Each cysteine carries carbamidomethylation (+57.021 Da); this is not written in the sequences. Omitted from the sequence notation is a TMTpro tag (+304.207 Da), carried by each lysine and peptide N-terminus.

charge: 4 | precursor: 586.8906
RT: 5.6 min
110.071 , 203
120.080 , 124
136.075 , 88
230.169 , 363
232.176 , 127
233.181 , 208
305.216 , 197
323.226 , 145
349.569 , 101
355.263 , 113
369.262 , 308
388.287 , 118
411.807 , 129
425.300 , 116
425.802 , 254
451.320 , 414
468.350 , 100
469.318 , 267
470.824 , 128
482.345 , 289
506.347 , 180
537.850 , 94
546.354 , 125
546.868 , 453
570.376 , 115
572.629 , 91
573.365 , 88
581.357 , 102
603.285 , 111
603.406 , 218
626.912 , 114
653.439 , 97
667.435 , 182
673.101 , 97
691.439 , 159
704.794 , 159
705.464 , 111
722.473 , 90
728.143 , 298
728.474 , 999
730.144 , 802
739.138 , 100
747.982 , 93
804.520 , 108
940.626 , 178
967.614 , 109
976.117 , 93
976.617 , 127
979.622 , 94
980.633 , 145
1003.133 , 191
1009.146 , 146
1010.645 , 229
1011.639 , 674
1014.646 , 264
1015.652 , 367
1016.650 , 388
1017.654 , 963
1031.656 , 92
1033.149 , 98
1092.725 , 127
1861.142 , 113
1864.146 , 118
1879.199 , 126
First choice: KLIELQAGKK (prob. 99%)
Molecular formula: C83[13C]28H194N18[15N]8O26; Calculated monoisotopic mass: 2343.5360 Da; Share of listed intensity explained: 27%; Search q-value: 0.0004; Measured neutral mass: 2343.533 Da; Stretches of unproven order: G8-K9
Fragment matches: whole tag = 305.216, b(1)++ = 369.262, b(2)++ = 425.802, y(1) = 451.320, y(3)++ = 470.824, b(3)++ = 482.345, y(4)++ = 506.347, b(4)++ = 546.868, y(5)++ = 570.376, b(5)++ = 603.406, y(6)++ = 626.912, b(6)++ = 667.435, y(7)++ = 691.439, b(8)-H2O++ = 722.473, y(8)++ = 747.982, y(9)++ = 804.520, y(3) = 940.626, b(4) = 1092.725

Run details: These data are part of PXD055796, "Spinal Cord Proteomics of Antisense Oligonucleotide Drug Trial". Species: Homo sapiens. Sample conditions: run type: fraction series; material: spinal cord tissue; extract: high-pH reversed-phase peptide fraction; fraction: 49. Digestion: trypsin. Data were collected with HCD fragmentation on Orbitrap Astral.